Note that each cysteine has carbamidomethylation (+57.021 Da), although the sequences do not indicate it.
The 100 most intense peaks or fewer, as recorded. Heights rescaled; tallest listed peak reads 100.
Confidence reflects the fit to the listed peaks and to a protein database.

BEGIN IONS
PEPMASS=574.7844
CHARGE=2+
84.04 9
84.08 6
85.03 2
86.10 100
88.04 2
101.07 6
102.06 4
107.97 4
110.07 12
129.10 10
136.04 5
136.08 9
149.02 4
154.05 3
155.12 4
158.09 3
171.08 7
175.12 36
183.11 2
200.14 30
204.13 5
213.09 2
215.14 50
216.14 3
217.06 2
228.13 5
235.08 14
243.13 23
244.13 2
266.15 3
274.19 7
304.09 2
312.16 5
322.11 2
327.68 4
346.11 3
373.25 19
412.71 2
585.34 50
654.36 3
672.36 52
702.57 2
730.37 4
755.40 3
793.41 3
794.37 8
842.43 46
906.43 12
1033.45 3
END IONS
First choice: LESM[+15.9949]SPDVVR
Estimated probability: 99%
Formula: C47H81N13O18S
Calculated monoisotopic mass: 1147.5543 Da
Error: -0.1 ppm
Share of listed intensity explained: 76%
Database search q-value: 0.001
Measured neutral mass: 1147.554 Da
Order not shown by the fragments: L1-E2, S3-M4, P6-D7
Assignments:
ion	m/z
imm E-H2O	84.04
imm L/I	86.10
imm D	88.04
imm E	102.06
y1-NH3	158.09
y1	175.12
internal-PD	213.09
a2	215.14
a2 isotope	216.14
internal-SM[+15.9949]-H2O	217.06
internal-SM[+15.9949]	235.08
b2	243.13
y2	274.19
internal-SM[+15.9949]S-H2O	304.09
b3-H2O	312.16
internal-SM[+15.9949]S	322.11
y6-H2O^2	327.68
y3	373.25
y5	585.34
y6-H2O	654.36
y6	672.36
y7-CH4SO	755.40
y8-CH4SO	842.43
y8	906.43

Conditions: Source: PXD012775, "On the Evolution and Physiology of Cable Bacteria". Material from Candidatus Electronema was analysed. Metaproteomics of freshwater sediment enriched in the cable bacterium Candidatus Electronema sp. GS, used to support genome-based models of sulfide oxidation, carbon fixation and long-distance electron transport. Lysate aliquots were solubilized in water or 20–100% formic acid to depolymerize resistant proteins before label-free proteomics. Experimental condition: material: freshwater sediment enrichment lysate. Proteolysis was carried out with trypsin. Mass spectrometer: Q Exactive. Peaks come from MaxQuant's processed lists, in which most multiply charged fragments are given as 1+.